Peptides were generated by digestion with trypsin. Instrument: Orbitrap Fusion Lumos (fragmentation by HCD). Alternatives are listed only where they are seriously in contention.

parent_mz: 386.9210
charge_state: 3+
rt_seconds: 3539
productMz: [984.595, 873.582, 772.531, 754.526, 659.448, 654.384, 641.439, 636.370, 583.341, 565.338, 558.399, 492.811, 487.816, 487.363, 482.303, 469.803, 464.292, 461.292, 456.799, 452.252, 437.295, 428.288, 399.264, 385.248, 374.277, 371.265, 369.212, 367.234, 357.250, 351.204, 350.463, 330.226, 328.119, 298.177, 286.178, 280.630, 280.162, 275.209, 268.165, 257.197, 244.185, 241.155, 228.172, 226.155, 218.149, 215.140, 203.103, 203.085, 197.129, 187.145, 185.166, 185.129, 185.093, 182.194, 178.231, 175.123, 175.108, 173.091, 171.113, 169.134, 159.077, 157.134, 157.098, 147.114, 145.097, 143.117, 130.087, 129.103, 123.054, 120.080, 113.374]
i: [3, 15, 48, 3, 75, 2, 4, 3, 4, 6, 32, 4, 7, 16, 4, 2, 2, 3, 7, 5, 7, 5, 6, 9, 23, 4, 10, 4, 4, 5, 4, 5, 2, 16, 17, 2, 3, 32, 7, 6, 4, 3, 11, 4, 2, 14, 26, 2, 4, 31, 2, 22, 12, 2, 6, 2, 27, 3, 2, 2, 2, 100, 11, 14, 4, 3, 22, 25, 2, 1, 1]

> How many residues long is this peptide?
It contains 11 residues.

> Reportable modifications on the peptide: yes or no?
Nope.

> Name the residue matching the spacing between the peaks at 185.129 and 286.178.
The observed gap, 101.049, agrees with the residue mass of threonine (T), 101.048.

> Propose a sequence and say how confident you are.
ALTTITALVKK
ID confidence: 99%
Lower-ranked matches: -

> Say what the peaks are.
129.103: y1-H2O
130.087: y1-NH3
145.097: int TA-CO
147.114: y1
157.134: a2
173.091: int TA
175.108: int TT-CO
185.093: int TT-H2O
185.129: b2
187.145: int LT-CO
197.129: int LT-H2O
203.103: int TT
215.140: int LT
228.172: int VK
244.185: y4 2+
257.197: y2-H2O
268.165: b3-H2O
275.209: y2
286.178: b3
330.226: y6 2+
357.250: y3-NH3
369.212: b4-H2O
374.277: y3
385.248: int TALV
399.264: int ITAL
428.288: y8-H2O 2+
437.295: y8 2+
482.303: b5-H2O
487.363: y4
487.816: y9 2+
558.399: y5
641.439: y6-H2O
654.384: b7-H2O
659.448: y6
754.526: y7-H2O
772.531: y7
873.582: y8

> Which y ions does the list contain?
y1, y2, y3, y4, y5, y6, y7, y8 and y9.

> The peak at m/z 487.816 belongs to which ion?
m/z 487.816 is labelled y9 2+, which refers to the last 9 residues (TTITALVKK), charge 2+.

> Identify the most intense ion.
m/z 157.134 is due to a2, that is, the first 2 residues (AL), charge 1+, minus CO.

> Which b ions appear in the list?
b2 and b3.